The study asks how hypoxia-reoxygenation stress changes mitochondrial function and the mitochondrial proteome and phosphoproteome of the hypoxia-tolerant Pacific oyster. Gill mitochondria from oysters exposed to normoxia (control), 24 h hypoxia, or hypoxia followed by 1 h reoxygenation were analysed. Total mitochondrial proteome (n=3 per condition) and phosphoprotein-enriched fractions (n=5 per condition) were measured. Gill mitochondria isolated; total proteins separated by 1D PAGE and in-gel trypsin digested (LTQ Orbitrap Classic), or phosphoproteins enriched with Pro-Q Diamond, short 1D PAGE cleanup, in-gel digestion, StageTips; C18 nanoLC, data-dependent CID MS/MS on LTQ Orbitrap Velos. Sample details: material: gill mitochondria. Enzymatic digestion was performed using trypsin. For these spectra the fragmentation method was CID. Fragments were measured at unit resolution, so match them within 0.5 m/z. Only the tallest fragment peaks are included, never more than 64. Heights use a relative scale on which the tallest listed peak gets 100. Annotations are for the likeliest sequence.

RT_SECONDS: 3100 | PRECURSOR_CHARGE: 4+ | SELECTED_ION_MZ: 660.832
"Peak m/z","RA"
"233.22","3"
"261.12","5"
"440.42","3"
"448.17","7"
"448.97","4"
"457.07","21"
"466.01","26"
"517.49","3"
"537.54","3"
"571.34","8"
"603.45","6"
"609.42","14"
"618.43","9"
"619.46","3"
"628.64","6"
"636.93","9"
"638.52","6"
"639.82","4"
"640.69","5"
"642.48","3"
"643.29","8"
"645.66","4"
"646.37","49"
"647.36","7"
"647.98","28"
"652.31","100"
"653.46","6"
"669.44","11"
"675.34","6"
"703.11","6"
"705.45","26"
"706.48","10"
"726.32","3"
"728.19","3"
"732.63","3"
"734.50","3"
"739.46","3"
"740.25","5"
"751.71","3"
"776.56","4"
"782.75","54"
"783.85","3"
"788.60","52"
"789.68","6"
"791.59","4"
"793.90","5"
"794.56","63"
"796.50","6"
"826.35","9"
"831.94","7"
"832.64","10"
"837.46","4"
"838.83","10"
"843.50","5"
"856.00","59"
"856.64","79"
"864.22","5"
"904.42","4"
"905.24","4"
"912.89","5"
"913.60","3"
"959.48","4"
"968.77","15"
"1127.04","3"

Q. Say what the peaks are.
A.
517.49: y4
618.43: y5
705.45: y6
466.01: y8++
261.12: b2
638.52: b5
791.59: b14++
856.00: b15++
904.42: b16++
968.77: b17++
233.22: a2
782.75: b14-H2O++ or b14-NH3++
619.46: y5 iso1
706.48: y6 iso1

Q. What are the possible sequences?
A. {"LFYVDFGGRRPEGSEPQSTQLEK": "99%"}

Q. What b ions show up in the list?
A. b2, b5, b14, b15, b16 and b17.

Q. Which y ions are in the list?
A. y4, y5, y6 and y8.

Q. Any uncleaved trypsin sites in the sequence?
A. 1 missed, following R9.

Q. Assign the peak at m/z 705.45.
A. The peak at m/z 705.45 comes from y6, that is, the last 6 residues (STQLEK), charge 1+.